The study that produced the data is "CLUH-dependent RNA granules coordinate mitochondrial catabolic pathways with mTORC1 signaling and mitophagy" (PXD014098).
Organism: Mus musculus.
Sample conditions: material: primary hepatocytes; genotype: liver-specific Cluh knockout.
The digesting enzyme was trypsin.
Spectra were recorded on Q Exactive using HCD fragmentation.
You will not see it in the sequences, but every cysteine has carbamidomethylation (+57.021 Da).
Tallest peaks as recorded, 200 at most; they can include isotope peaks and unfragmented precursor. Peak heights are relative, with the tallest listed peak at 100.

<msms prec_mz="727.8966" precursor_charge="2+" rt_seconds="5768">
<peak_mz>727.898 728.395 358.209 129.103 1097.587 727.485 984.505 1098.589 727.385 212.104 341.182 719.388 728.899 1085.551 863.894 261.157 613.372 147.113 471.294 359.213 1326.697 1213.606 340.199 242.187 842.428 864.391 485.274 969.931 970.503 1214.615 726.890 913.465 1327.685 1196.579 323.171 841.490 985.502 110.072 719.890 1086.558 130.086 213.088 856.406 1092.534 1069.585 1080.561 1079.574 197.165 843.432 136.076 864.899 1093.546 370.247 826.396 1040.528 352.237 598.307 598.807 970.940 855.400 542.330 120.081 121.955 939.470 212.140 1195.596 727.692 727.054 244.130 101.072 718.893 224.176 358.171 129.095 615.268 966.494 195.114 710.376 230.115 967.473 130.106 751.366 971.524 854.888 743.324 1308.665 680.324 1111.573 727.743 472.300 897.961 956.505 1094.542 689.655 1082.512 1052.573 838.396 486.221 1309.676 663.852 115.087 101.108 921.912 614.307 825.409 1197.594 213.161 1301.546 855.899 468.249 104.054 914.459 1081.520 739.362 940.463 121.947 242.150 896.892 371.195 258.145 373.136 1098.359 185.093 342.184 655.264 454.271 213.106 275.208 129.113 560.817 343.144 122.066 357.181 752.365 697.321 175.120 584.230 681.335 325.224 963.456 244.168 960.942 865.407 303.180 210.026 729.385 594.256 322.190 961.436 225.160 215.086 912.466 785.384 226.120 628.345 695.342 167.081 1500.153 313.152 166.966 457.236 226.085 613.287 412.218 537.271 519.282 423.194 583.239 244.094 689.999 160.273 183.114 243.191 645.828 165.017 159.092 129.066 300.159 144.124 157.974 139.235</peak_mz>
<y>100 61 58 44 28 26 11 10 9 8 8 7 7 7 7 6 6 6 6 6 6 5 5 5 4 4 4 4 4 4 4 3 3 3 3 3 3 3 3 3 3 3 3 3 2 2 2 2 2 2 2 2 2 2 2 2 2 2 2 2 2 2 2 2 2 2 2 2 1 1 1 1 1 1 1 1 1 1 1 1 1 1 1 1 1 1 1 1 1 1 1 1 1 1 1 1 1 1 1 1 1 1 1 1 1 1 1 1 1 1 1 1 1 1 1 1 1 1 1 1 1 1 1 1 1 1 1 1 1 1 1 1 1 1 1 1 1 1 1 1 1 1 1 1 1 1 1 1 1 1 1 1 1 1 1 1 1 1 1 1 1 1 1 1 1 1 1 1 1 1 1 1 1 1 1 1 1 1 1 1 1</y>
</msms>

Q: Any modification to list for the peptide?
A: No, nothing to report.

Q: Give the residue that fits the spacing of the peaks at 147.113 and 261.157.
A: That is a gap of 114.044, so it matches asparagine (N) (residue mass 114.043).

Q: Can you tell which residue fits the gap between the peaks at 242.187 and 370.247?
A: The interval measures 128.060 and matches glutamine (Q), residue mass 128.059.

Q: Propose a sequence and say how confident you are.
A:
* KLQDEIDAALPNK 99%

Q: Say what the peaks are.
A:
727.90 → precursor^2
728.40 → precursor^2+i
358.21 → y3
129.10 → y1-18
1097.59 → b10
984.51 → b9
1098.59 → b10+i
212.10 → internal PN
341.18 → y3-17
719.39 → precursor-17^2
728.90 → precursor^2+2i
1085.55 → y10
261.16 → y2
613.37 → y6
147.11 → y1
471.29 → y4
359.21 → y3+i
1326.70 → y12
1213.61 → y11
340.20 → y3-18
242.19 → b2
842.43 → b7
485.27 → b4
1214.62 → y11+i
913.47 → b8
1196.58 → y11-17
841.49 → y8
985.50 → b9+i
719.89 → precursor-17^2+i
1086.56 → y10+i
130.09 → y1-17
1069.59 → a10
1080.56 → b10-17
1079.57 → b10-18
843.43 → b7+i
370.25 → b3
352.24 → b3-18
598.31 → y11-18^2
598.81 → y11-18^2+i
542.33 → y5
1195.60 → y11-18
244.13 → y2-17
101.07 → imm. Q
718.89 → precursor-18^2
224.18 → b2-18
966.49 → b9-18
710.38 → b6-17
967.47 → b9-17
130.11 → y1-18+i
472.30 → y4+i
956.51 → a9
486.22 → internal LQDE
663.85 → y12^2
101.11 → a1
825.41 → b7-17
468.25 → b4-17
242.15 → internal LQ
371.20 → internal IDAA
373.14 → internal QDE
342.18 → y3-17+i
454.27 → y4-17
213.11 → internal PN+i
357.18 → internal LQD
225.16 → b2-17
457.24 → b8^2
244.09 → internal QD
243.19 → b2+i
300.16 → internal IDA

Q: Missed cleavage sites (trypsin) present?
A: Yes, 1; the enzyme did not cut after K1.

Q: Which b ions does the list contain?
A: b2, b3, b4, b7, b8, b9 and b10.

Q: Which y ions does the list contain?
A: y1, y2, y3, y4, y5, y6, y8, y10, y11 and y12.